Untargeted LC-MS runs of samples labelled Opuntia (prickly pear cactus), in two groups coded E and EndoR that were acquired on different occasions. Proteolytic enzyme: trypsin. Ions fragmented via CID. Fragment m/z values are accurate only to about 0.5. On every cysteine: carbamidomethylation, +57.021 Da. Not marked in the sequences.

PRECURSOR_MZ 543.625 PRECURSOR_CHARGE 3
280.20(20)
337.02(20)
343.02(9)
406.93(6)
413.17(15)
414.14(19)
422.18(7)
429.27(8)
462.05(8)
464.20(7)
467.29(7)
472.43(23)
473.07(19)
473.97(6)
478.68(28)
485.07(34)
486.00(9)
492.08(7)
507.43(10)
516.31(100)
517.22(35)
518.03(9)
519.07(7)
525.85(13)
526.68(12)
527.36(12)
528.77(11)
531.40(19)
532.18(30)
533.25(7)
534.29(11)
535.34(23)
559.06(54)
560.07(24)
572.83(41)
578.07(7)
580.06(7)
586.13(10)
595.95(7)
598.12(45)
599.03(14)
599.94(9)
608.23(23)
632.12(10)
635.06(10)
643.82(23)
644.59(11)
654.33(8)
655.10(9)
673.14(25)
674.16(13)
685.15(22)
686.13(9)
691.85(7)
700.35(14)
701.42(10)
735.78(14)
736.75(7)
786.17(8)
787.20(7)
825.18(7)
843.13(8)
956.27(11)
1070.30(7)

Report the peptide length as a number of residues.
17 amino acid residues.

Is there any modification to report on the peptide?
No, none to report.

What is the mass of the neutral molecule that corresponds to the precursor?
By the relation M = (m/z − 1.00728) × 3, M is 1627.853 Da.

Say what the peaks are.
462.05	y4
559.06	y5
280.20	y5^2
673.14	y6
337.02	y6^2
786.17	y7
429.27	y8^2
472.43	y9^2
516.31	y10^2
572.83	y11^2
608.23	y12^2
643.82	y13^2
700.35	y14^2
735.78	y15^2
343.02	b4
414.14	b5
485.07	b6
598.12	b7
685.15	b8
843.13	b10
422.18	b10^2
956.27	b11
478.68	b11^2
1070.30	b12
655.10	y6-H2O
825.18	b10-H2O
413.17	b10-H2O^2
654.33	b15-H2O^2
486.00	b6 isotope
560.07	y5 isotope
599.03	b7 isotope
674.16	y6 isotope
686.13	b8 isotope

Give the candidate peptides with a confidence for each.
ASALAALSSALNPSAER (very high, 99%)